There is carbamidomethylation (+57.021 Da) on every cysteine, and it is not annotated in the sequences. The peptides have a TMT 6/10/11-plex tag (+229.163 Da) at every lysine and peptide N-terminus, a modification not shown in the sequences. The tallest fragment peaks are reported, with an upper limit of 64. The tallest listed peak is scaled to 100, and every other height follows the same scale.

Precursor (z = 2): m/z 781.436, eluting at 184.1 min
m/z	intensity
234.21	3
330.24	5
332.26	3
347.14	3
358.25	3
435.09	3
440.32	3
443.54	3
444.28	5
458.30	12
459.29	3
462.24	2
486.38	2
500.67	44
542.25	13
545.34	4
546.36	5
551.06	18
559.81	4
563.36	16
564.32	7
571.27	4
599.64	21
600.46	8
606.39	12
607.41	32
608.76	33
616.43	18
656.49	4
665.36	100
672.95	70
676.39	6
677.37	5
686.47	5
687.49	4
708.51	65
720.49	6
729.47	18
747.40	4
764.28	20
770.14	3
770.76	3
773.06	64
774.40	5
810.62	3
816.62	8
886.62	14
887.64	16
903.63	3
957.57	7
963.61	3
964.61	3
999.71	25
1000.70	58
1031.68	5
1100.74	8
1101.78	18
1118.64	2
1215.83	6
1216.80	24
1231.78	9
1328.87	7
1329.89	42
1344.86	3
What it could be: {"QQLSSLITDLQS": "confident, 99%"}
Modifications: only the fixed ones
Elemental formula: C64[13C]4H117N16[15N]O24
Cleavages seen: 9 of 11
From protein: Nuclear mitotic apparatus protein 1 (NUMA1, Q14980)
Neutral mass: 1560.857 Da
Residues whose order the peaks leave open: S5-L6, Q11-S12
Identified fragments:
mz,ion
234.21,y2
347.14,y3
462.24,y4
563.36,y5
676.39,y6
963.61,y9
358.25,b1
486.38,b2
599.64,b3
686.47,b4
886.62,b6
999.71,b7
1100.74,b8
1215.83,b9
1328.87,b10
444.28,y4-H2O
545.34,y5-H2O
546.36,y5-NH3
458.30,a2
564.32,y5 iso1
600.46,b3 iso1

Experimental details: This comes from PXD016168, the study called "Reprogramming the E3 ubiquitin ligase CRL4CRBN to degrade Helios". The sample was taken from Homo sapiens. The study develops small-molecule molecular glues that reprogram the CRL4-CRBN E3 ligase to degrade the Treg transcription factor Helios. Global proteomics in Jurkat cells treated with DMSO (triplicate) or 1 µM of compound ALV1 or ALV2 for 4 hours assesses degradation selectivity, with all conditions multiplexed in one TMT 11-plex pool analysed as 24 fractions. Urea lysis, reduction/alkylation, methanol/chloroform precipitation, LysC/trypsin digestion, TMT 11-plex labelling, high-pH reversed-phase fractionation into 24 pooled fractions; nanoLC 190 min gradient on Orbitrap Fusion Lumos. The sample: run type: fraction series; strain: Jurkat; material: cells; health: T-cell acute lymphoblastic leukemia cell line; time: 4 hours; tmt channels: vehicle (DMSO) x3, ALV1 1 µM, ALV2 1 µM; fraction: 17. Protease used: trypsin. The spectra come from Orbitrap Fusion Lumos, and fragmentation was by CID. MS2 resolution: low (0.5 m/z tolerance).